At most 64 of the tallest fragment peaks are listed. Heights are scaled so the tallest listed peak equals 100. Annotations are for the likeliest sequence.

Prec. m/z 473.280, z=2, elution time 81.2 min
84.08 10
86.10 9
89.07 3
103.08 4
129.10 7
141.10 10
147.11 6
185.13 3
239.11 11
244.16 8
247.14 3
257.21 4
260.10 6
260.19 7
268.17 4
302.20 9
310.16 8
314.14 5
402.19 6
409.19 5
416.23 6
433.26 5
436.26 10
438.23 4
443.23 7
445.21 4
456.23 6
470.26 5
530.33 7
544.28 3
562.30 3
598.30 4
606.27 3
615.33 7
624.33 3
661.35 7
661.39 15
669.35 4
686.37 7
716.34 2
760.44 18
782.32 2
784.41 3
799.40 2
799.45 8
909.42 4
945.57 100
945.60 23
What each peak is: y1-H2O 129.10, y2 260.19, b3 416.23, y5 530.33, b4 544.28, b5-NH3 598.30, b5 615.33, b6-NH3 669.35, b6 686.37, y7 760.44, b7 799.45
Sequences that fit:
#1 (+57.02)-KVMQAALK: more likely than not, 65%
#2 K(+57.02)VMQAALK: less likely, 20%
The fragments leave the site open.
Species: Helicobacter pylori

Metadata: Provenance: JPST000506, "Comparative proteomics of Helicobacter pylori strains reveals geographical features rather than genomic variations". Conditions of this sample: organism: Helicobacter pylori. The proteins were cleaved with trypsin.